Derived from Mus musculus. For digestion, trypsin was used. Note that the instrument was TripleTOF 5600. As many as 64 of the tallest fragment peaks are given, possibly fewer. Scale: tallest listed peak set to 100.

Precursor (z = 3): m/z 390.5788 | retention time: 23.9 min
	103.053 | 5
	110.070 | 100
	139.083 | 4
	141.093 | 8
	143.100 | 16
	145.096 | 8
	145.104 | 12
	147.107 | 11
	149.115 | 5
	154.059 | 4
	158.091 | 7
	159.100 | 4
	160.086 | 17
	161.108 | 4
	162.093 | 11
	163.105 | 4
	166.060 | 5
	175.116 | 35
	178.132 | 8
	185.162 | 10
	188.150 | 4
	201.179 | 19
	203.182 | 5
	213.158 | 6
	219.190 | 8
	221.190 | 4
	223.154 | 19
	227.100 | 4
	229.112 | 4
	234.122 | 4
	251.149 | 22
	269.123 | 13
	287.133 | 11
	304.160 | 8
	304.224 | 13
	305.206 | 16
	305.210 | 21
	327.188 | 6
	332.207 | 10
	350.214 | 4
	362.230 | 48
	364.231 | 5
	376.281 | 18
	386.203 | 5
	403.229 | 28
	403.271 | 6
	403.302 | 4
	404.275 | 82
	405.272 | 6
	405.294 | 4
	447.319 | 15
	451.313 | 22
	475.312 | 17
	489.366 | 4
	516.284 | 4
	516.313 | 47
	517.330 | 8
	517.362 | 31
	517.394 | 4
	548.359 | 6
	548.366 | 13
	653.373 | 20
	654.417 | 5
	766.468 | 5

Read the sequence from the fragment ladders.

Precursor neutral mass is 1168.715 Da (m/z 390.5788, charge state 3+).

For the y series, read from the C-terminus and start from water plus a proton (19.018):
y1 175.116: +156.098 = R
y2 304.160: +129.044 = E
y3 403.229: +99.069 = V
y4 516.313: +113.084 = L/I
y5 653.373: +137.060 = H
y6 766.468: +113.095 = L/I
Last y ion to whole peptide (MH+): 403.25 = V with the terminal +304.21

Starting from a proton (1.007), the b series reads from the N-terminus:
b1 404.275: +403.268 = V with the terminal +304.21
b2 517.362: +113.087 = L/I
b3 654.417: +137.055 = H

The spectrum matches [iTRAQ8plex]-VIHLVER, whose calculated mass is 1168.723 Da. Caveat: nothing in these steps tells L from I.

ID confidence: 99%
Ions assigned: 175.116: y1 +R; 304.160: y2 +E; 403.229: y3 +V; 516.313: y4 +L; 653.373: y5 +H; 327.188: y5²⁺; 766.468: y6 +I; 404.275: b1 +[iTRAQ8plex]-V; 517.362: b2 +I; 654.417: b3 +H; 158.091: y1-NH3; 287.133: y2-NH3; 386.203: y3-NH3; 376.281: a1; 489.366: a2; 185.162: internal-LV-CO; 213.158: internal-LV; 223.154: internal-IH-CO; 251.149: internal-IH; 364.231: internal-IHL; 110.070: imm H; 305.210: whole tag